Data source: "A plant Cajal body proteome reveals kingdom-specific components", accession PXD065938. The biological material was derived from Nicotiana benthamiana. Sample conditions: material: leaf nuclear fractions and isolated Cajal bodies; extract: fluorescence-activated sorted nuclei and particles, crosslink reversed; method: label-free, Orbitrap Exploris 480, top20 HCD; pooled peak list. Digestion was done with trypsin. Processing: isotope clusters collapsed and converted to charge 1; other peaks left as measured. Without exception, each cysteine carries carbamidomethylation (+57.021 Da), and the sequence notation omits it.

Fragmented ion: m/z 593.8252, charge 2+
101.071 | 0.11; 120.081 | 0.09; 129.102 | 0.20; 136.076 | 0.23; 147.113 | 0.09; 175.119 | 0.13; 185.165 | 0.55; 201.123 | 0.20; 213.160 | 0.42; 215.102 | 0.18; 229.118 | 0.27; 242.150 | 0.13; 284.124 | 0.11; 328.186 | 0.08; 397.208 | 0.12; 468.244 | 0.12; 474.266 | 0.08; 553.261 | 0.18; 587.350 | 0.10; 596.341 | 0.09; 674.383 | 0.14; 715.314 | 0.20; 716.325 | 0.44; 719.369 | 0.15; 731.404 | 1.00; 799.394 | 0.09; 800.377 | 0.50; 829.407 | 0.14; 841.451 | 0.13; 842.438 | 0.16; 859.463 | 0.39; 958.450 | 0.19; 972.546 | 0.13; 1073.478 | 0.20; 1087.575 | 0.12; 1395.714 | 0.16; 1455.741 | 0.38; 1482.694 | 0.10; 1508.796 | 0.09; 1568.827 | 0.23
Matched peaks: y7 (731.404), y8 (859.463), b2 (215.102), y6 (674.383), y9 (972.546), y1 (175.119), y8-H2O (841.451), y10 (1087.575), Imm-Q (101.071), y5 (587.350), b3 (328.186), y4 (474.266)
Top candidate: VDLQGSIEAVR - 0.98
PTMs: none
Calculated mass: 1185.6354 Da
Share of listed intensity explained: 31%
Bond coverage: 8 of 10
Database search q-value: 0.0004
Residues whose order the peaks leave open: E8-V10